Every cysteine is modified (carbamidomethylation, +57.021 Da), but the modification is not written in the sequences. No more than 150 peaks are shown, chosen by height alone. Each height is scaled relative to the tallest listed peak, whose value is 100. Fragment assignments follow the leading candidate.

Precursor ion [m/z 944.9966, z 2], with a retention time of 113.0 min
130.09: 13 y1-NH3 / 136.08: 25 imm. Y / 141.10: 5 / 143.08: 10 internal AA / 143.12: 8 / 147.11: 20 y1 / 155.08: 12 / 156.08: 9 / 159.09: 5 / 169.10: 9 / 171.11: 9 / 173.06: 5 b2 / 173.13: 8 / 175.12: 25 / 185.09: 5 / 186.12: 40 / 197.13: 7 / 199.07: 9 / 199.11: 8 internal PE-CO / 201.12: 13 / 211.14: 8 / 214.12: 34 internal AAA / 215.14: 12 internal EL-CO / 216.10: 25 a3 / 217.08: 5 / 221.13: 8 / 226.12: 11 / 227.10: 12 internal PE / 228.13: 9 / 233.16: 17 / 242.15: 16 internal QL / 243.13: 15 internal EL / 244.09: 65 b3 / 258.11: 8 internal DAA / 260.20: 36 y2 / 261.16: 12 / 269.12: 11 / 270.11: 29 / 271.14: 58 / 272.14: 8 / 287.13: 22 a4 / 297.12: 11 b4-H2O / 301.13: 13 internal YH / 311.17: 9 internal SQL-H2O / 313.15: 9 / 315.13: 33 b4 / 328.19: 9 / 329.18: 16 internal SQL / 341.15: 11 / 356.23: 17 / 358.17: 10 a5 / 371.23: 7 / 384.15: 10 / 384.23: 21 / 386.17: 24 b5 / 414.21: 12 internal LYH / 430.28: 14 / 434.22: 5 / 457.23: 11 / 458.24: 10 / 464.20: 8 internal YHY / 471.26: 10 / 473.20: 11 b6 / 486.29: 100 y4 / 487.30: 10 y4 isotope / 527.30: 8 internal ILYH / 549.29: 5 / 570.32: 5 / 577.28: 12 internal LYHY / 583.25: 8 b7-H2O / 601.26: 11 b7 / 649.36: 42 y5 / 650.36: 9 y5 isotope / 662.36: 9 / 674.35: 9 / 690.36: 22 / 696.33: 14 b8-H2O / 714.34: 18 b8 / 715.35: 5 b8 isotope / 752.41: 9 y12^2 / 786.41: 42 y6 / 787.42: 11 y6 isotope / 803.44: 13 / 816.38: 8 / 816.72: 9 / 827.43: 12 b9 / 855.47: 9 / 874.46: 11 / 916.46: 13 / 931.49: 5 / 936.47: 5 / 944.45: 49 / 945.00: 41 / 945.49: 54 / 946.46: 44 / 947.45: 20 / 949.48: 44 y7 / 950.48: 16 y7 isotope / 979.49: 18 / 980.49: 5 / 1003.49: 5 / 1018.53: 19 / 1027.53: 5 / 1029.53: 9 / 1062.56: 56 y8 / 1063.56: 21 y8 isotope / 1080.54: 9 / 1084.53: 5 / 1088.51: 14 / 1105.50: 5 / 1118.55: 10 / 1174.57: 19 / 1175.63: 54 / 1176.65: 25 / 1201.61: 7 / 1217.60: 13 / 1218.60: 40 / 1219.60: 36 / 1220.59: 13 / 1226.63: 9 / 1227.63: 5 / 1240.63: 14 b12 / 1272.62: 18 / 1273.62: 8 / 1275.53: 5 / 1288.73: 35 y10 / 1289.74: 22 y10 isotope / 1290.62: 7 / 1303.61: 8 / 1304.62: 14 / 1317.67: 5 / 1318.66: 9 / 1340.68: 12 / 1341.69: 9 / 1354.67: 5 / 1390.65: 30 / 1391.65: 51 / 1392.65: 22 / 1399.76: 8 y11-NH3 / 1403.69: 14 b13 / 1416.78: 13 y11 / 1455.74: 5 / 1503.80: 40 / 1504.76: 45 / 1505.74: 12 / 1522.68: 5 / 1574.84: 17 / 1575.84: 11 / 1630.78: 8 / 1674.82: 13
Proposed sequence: GDAAASQLILYHYPELK - very high, 99%
Precursor error: +3.0 ppm; Matched intensity: 41%; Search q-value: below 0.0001; From protein: ATP synthase mitochondrial F1 complex assembly factor 1 (Atpaf1, Q811I0); Taxon: Mus musculus; Observed mass: 1887.979 Da; Residues the ladder does not order: G1-D2, P14-E15

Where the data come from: Sample organism: Mus musculus. Experimental condition: genotype: wild type. The digesting enzyme was trypsin. Acquired on Q Exactive Plus with HCD.